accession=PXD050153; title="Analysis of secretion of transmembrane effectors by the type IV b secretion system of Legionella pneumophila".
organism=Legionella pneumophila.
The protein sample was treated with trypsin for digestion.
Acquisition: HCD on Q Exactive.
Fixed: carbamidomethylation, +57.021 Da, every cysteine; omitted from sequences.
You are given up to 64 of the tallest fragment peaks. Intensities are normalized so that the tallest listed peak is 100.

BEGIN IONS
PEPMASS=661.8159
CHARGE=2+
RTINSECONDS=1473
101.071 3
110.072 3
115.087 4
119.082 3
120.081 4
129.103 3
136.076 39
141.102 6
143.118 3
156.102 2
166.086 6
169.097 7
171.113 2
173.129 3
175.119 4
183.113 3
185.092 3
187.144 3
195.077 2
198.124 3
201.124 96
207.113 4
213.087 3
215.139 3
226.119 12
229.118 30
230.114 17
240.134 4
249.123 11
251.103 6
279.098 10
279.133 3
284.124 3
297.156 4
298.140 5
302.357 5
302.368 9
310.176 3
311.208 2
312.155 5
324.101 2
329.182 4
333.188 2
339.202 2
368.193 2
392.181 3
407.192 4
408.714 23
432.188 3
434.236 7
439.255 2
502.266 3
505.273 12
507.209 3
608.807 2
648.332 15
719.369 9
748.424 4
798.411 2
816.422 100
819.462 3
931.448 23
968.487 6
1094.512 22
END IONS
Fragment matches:
mz,ion
175.119,y1 +R
333.188,y3 +AS
434.236,y4 +T
505.273,y5 +A
648.332,y6 +E(me)
719.369,y7 +A
816.422,y8 +P
408.714,y8 2+
931.448,y9 +D
1094.512,y10 +Y
229.118,b2 +DI
392.181,b3 +Y
507.209,b4 +D
798.411,y8-H2O
201.124,a2
141.102,PA-CO internal
169.097,PA internal
185.092,DP-CO internal
213.087,DP internal
251.103,YD-CO internal
279.098,YD internal
284.124,DPA internal
312.155,PAE(me) internal
136.076,imm Y
Putative peptide: DIYDPAE(me)ATASR
Chance of being right: 90%
Modifications: methylation on E7
Elemental formula: C56H87N15O22
Theoretical neutral mass: 1321.6150 Da
Bond coverage: 9 of 11
Stretches of unproven order: D1-I2, A10-S11